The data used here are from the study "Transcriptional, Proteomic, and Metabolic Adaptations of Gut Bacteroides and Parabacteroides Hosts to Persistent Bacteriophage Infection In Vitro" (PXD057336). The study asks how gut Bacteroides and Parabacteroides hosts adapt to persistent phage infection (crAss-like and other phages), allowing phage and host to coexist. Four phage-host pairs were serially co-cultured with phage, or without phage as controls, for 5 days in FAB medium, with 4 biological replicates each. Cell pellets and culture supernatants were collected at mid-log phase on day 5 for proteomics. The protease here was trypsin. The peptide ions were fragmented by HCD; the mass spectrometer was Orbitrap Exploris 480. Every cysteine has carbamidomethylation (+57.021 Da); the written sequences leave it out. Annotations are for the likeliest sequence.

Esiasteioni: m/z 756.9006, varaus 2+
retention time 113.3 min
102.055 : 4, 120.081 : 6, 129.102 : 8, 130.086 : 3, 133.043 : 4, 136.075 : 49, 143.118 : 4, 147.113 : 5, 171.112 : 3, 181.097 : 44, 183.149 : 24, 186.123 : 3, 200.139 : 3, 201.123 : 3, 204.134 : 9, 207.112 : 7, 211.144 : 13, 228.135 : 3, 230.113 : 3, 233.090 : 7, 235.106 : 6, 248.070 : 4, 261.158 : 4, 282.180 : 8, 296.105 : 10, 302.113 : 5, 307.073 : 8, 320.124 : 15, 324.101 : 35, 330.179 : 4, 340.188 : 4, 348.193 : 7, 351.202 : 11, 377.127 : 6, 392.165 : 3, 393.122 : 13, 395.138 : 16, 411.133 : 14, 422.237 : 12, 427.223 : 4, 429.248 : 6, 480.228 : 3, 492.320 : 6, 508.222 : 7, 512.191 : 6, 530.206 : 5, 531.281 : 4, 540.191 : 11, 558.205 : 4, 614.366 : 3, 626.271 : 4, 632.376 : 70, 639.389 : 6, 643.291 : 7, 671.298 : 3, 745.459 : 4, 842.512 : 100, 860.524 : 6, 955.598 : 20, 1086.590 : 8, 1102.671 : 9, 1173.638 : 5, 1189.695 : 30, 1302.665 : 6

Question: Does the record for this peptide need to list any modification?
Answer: None.

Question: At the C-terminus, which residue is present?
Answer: K (lysine).

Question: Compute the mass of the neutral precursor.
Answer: By the relation M = (m/z − 1.00728) × 2, M is 1511.787 Da.

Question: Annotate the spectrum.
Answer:
y1	147.113
y2	204.134
y3	351.202
y4	422.237
y6	632.376
y7	745.459
y8	842.512
y9	955.598
y10	1102.671
y11	1189.695
b2	324.101
b3	411.133
b4	558.205
y1-18	129.102
y1-17	130.086
y2-18	186.123
b3-18	393.122
b4-18	540.191
a2	296.105
a4	530.206
int LP-28	183.149
int SF-28	207.112
int LP	211.144
int SF	235.106
int CS	248.070
int FL	261.158
int PIA	282.180
int SFL-18	330.179
int SFL	348.193
int CSF-18	377.127
int CSF	395.138
int PIAF	429.248
int PIPIA	492.320
int CSFL	508.222
int PIPIAF	639.389
immonium F	120.081
immonium C(cam)	133.043
immonium Y	136.075

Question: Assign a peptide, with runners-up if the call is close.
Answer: YCSFLPIPIAFGK (prob. 99%)

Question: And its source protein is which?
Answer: Chaperone protein HtpG (htpG, A0A6N2VXT5, Bacteroides intestinalis), residues 190 to 202; it is shared, with other genes numbering 5.

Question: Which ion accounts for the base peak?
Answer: m/z 842.512 is due to y8, that is, the last 8 residues (PIPIAFGK), charge 1+.

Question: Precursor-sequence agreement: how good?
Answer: Against the calculated m/z of 756.8996, the error is +1.3 ppm.